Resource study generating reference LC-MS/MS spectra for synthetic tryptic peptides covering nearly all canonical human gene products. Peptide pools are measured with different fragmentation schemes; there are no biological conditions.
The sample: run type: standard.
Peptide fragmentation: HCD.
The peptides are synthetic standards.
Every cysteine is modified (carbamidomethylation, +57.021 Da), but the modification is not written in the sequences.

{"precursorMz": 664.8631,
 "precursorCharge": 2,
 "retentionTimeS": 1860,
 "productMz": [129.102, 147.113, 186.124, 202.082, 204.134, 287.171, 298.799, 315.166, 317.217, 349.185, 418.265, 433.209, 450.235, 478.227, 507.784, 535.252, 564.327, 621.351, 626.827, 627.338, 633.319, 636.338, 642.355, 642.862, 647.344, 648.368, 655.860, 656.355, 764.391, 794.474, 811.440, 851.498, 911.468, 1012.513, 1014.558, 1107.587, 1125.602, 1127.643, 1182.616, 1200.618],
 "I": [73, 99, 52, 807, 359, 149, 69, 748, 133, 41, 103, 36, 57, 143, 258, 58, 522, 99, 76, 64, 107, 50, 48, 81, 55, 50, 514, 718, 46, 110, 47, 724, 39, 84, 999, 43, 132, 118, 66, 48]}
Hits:
1. SNIYGKTFTLGK | 99%
PTMs: none | Calculated monoisotopic mass: 1327.7136 Da | Matched intensity: 92% | Backbone bonds with an ion: 10 of 11 | Order taken from the database: K6-T7
Peak annotations: 129.102 (y_1-H2O); 147.113 (y_1); 186.124 (y_2-H2O); 202.082 (b_2); 204.134 (y_2); 287.171 (a_3); 315.166 (b_3); 317.217 (y_3); 349.185 (int. YGK); 418.265 (y_4); 450.235 (a_4); 478.227 (b_4); 507.784 (y_9 2+); 535.252 (b_5); 564.327 (y_10 2+); 621.351 (y_11 2+); 648.368 (y_6-H2O); 655.860 (prec-H2O 2+); 656.355 (prec-NH3 2+); 764.391 (b_7); 794.474 (y_7); 851.498 (y_8); 911.468 (b_8); 1012.513 (b_9); 1014.558 (y_9); 1107.587 (b_10-H2O); 1125.602 (b_10); 1127.643 (y_10); 1182.616 (b_11)